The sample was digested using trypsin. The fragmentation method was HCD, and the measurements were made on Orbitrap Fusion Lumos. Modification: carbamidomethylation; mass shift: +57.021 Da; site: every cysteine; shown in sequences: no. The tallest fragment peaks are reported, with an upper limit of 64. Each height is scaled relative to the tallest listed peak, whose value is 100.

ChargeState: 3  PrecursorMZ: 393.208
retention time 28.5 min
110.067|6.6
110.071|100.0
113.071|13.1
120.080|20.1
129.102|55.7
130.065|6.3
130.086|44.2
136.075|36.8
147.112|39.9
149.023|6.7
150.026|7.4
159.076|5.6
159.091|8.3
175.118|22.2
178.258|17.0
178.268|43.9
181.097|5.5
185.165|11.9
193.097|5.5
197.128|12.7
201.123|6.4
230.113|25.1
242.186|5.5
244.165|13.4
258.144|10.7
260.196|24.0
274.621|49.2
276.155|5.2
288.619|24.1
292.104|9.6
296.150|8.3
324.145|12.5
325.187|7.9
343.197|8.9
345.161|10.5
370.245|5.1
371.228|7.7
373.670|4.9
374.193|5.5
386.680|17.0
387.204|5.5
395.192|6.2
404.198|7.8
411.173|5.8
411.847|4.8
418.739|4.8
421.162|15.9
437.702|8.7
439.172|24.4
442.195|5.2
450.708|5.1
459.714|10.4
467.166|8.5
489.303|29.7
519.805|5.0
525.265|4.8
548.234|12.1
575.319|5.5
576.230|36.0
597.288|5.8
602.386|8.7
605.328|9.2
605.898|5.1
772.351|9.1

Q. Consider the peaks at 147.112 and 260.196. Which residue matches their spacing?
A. Peak-to-peak difference 113.084; matches leucine or isoleucine (L/I), residue mass 113.084.

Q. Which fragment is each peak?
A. 147.112 = y1 +K; 260.196 = y2 +I; 489.303 = y4 +TQ; 602.386 = y5 +L; 324.145 = b2 +HW; 439.172 = b3 +D; 576.230 = b4 +H; 288.619 = b4^2; 345.161 = b5^2 +L; 459.714 = b7^2 +TQ; 129.102 = y1-18; 130.086 = y1-17; 242.186 = y2-18; 370.245 = y3-18; 371.228 = y3-17; 421.162 = b3-18; 772.351 = b6-18; 386.680 = b6-18^2; 450.708 = b7-18^2; 296.150 = a2; 411.173 = a3; 548.234 = a4; 387.204 = precursor-18^3; 230.113 = internal TQ; 325.187 = internal LTQ-18; 343.197 = internal LTQ; 110.071 = imm(H); 159.091 = imm(W)

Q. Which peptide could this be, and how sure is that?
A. HWDHLTQIK
Posterior probability: 99%

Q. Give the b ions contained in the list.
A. b2, b3, b4, b5 and b7.